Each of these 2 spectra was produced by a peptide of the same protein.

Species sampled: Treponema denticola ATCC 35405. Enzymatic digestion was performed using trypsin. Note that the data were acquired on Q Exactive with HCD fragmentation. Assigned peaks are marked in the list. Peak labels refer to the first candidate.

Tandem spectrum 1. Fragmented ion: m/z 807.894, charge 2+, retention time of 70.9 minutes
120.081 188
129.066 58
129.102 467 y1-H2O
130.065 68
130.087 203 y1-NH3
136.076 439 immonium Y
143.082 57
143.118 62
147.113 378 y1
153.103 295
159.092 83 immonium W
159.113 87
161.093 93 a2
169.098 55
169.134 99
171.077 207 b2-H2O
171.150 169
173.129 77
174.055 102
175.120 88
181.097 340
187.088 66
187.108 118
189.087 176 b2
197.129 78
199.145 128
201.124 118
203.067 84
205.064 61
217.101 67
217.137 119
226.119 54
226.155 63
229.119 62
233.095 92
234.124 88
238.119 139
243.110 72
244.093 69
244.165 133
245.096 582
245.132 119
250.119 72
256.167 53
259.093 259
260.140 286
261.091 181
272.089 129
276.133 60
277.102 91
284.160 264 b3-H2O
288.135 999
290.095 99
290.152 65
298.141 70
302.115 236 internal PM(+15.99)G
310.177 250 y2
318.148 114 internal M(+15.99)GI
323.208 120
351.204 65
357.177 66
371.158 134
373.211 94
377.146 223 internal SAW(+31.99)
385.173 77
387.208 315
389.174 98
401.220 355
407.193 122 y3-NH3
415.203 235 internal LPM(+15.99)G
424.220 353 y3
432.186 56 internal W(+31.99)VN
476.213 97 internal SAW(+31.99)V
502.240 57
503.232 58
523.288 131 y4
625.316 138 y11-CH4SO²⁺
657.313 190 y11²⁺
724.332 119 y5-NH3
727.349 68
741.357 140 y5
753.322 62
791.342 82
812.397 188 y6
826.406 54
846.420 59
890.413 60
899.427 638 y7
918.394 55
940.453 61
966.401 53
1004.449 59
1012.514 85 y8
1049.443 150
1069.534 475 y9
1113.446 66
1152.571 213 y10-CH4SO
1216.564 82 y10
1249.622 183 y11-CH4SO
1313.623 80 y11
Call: STLPM(+15.99)GISAW(+31.99)VNYK
Conf.: 0.90

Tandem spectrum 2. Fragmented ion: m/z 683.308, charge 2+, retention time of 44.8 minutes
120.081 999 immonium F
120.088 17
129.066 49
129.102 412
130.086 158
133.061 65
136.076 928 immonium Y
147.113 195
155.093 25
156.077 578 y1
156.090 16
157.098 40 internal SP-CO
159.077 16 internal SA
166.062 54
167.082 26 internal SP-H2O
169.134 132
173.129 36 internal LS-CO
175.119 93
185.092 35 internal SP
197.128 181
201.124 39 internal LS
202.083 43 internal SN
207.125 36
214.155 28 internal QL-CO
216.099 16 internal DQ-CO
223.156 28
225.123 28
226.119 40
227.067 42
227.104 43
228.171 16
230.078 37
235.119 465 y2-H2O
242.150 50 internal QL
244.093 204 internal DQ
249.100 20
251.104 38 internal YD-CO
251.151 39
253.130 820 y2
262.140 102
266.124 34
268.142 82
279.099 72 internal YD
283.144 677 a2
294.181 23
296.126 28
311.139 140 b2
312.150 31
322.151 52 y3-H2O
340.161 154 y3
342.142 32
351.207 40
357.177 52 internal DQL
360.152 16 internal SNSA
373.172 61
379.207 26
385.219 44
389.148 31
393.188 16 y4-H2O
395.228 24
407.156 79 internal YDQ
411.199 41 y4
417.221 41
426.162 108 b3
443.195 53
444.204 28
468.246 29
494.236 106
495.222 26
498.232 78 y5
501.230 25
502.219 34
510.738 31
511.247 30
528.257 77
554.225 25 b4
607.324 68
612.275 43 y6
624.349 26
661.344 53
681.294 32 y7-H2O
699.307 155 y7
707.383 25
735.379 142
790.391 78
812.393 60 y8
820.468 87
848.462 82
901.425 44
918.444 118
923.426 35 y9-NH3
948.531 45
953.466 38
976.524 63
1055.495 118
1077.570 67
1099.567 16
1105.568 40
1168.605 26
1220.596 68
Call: FYDQLSNSASPH
Conf.: 0.99

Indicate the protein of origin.
Major outer sheath protein (TDE_0405, F7IWF6).

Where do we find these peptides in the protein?
FYDQLSNSASPH (89-100), STLPMGISAWVNYK (438-451).

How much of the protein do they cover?
They cover 26 of 543 residues (5%).